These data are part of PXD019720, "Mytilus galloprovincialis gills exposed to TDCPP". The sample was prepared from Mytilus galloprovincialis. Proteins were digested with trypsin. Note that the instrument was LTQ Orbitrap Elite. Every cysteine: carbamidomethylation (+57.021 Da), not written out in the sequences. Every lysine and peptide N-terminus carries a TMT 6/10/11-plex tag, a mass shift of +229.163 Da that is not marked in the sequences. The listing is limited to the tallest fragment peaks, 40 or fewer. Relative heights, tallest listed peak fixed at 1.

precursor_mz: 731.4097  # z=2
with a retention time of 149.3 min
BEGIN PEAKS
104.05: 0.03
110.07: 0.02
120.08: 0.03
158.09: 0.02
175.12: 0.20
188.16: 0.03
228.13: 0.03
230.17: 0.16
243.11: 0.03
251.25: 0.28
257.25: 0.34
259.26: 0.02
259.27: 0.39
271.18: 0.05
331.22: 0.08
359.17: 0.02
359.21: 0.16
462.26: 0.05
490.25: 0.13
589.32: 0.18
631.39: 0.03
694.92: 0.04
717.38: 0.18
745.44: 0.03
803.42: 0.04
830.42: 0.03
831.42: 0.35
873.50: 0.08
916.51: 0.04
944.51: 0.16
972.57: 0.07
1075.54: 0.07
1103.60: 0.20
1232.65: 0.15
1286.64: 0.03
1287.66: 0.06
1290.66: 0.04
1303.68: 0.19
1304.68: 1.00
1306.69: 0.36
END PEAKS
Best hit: EMVQNLMVLR
ID confidence: 99%
Chemical formula: C60[13C]4H113N16[15N]O17S2
Precursor mass error: +0.1 ppm
Intensity explained: 43%
Backbone bonds with an ion: 8 of 9
Order taken from the database: V8-L9
Peak labels:
BEGIN PEAKS
104.05: 0.03 immonium M
110.07: 0.02 none
120.08: 0.03 none
158.09: 0.02 y1-NH3
175.12: 0.20 y1
188.16: 0.03 none
228.13: 0.03 none
230.17: 0.16 tag ion
243.11: 0.03 none
251.25: 0.28 none
257.25: 0.34 none
259.26: 0.02 none
259.27: 0.39 none
271.18: 0.05 y2-NH3
331.22: 0.08 a1
359.17: 0.02 internal-MVQ
359.21: 0.16 b1
462.26: 0.05 a2
490.25: 0.13 b2
589.32: 0.18 b3
631.39: 0.03 y5
694.92: 0.04 none
717.38: 0.18 b4
745.44: 0.03 y6
803.42: 0.04 a5
830.42: 0.03 none
831.42: 0.35 b5
873.50: 0.08 y7
916.51: 0.04 a6
944.51: 0.16 b6
972.57: 0.07 y8
1075.54: 0.07 b7
1103.60: 0.20 y9
1232.65: 0.15 none
1286.64: 0.03 none
1287.66: 0.06 none
1290.66: 0.04 none
1303.68: 0.19 none
1304.68: 1.00 none
1306.69: 0.36 none
END PEAKS